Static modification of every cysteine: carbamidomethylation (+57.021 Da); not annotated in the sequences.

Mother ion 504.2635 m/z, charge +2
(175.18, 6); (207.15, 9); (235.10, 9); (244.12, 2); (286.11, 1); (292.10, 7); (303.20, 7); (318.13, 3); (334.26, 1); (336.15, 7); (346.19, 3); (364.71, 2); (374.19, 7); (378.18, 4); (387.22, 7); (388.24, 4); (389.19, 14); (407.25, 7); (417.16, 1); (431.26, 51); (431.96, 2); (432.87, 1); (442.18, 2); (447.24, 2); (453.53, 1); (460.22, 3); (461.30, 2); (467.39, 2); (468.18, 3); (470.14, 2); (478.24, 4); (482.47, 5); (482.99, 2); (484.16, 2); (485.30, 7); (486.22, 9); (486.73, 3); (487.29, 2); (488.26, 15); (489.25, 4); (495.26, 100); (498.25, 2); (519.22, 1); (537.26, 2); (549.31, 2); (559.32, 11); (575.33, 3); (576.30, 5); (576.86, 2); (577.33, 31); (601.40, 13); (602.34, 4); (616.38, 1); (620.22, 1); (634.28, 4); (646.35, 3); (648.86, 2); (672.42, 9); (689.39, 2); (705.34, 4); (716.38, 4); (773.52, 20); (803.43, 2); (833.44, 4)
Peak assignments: y1+ 175.18 | y2+ 303.20 | y3+ 374.19 | y4+ 431.26 | y6+ 601.40 | y7+ 672.42 | y8+ 773.52 | y8++ 387.22 | b2+ 235.10 | b3+ 336.15 | b4+ 407.25 | b6+ 577.33 | b7+ 634.28 | b8+ 705.34 | b9+ 833.44 | y5-NH3+ 485.30 | b3-H2O+ 318.13 | b4-H2O+ 389.19 | b5-H2O+ 488.26 | b6-H2O+ 559.32 | a2+ 207.15 | a6+ 549.31 | p-H2O++ 495.26 | b5-H2O+ iso1 489.25 | y6+ iso1 602.34
Likeliest peptide: SFTAVAGAQR
Confidence: 99%
Alternatives: none
Mods: none
Chemical formula: C43H70N14O14
Precursor mass error: -7.1 ppm
Matched intensity: 77%
Cleavages seen: 7 of 9
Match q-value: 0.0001
Protein match: Heterokaryon incompatibility domain-containing protein (AB1Y20_018942, A0AB34JPV5)
Residues: 762-771
Organism: Prymnesium parvum

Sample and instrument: Taxon: Prymnesium parvum. Conditions of this sample: strain: 12B1; material: lyophilized cell pellet; extract: tryptic peptides (urea/SDS lysate). Protease used: trypsin. For these measurements the instrument was Orbitrap Fusion and fragmentation was done by CID. Low-resolution MS/MS; allow 0.5 m/z on fragment masses.